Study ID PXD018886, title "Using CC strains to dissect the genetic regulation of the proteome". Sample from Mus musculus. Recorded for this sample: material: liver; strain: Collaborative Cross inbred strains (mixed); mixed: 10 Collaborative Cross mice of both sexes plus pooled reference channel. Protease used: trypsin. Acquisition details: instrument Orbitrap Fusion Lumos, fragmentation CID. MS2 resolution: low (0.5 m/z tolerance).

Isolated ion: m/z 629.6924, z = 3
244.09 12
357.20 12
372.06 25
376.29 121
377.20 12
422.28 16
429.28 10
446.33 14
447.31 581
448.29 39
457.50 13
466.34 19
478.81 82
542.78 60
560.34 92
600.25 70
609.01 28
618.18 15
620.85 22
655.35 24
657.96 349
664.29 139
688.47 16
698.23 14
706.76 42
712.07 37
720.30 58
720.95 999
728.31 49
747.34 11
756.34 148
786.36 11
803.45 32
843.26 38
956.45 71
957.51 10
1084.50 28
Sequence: [TMT6plex]-EQLQDLQDQIAK[TMT6plex] - confident
Elemental formula: C76[13C]8H141N19[15N]2O27
Intensity explained: 74%
Backbone bonds with an ion: 8 of 11
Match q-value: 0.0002
Source protein: Golgin subfamily A member 5 (Golga5, Q9QYE6)
Position in protein: 510-521
Protein's organism: Mus musculus
Neutral mass: 1886.055 Da
Fragment ions: 376.29 (y1 +K[TMT6plex]), 447.31 (y2 +A), 560.34 (y3 +I), 803.45 (y5 +DQ), 600.25 (b3 +[TMT6plex]-EQL), 728.31 (b4 +Q), 843.26 (b5 +D), 956.45 (b6 +L), 478.81 (b6^2+), 1084.50 (b7 +Q), 542.78 (b7^2+), 664.29 (b9^2+ +DQ), 720.95 (b10^2+ +I), 655.35 (b9-18^2+), 377.20 (y1 iso1), 448.29 (y2 iso1), 957.51 (b6 iso1)